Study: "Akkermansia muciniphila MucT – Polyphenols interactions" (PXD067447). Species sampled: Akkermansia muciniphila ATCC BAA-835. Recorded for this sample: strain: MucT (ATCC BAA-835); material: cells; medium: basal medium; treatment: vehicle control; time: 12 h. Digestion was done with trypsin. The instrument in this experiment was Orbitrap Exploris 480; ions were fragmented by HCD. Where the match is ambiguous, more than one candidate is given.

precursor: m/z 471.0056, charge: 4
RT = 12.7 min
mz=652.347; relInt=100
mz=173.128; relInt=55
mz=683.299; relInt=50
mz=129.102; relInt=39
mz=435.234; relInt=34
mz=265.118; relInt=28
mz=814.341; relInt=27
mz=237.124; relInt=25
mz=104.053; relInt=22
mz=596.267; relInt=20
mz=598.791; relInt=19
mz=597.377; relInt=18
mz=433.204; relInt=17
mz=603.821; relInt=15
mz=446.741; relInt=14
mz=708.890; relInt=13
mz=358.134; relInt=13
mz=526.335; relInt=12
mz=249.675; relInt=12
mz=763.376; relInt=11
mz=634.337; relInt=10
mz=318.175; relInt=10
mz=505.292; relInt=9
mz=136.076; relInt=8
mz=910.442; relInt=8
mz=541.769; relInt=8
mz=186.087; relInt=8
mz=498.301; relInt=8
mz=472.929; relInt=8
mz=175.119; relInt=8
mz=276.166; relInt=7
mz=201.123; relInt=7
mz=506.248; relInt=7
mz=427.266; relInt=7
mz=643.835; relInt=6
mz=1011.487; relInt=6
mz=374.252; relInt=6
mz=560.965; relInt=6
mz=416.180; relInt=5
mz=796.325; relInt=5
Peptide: SITYLPGKEPHPRETR, probable, 90%
Modified residues: none | Calculated mass: 1879.9904 Da | Mass error: +1.5 ppm | Cleavages seen: 7 of 15 | From protein: NADH dehydrogenase (Quinone) (Amuc_1612, B2ULY8) | Residues: 2-17 | Taxon: Akkermansia muciniphila | Neutral mass: 1879.993 Da | Residues the ladder does not order: S1-I2, T3-Y4, G7-E9, P10-E14
Explained peaks: 175.119 is y1 | 276.166 is y2 | 446.741 is y7 2+ | 603.821 is y10 2+ | 652.347 is y11 2+ | 435.234 is y11 3+ | 708.890 is y12 2+ | 472.929 is y12 3+ | 560.965 is y14 3+ | 201.123 is b2 | 643.835 is y11-NH3 2+ | 173.128 is a2 | 237.124 is internal TY-CO | 265.118 is internal TY | 136.076 is Imm-Y
Probably mixed in: IKGQVAMSYDNGK (3+, m/z 470.91): 318.175 is y3 | 427.266 is b4 | 433.204 is y4 | 526.335 is b5 | 596.267 is y5 | 683.299 is y6 | 814.341 is y7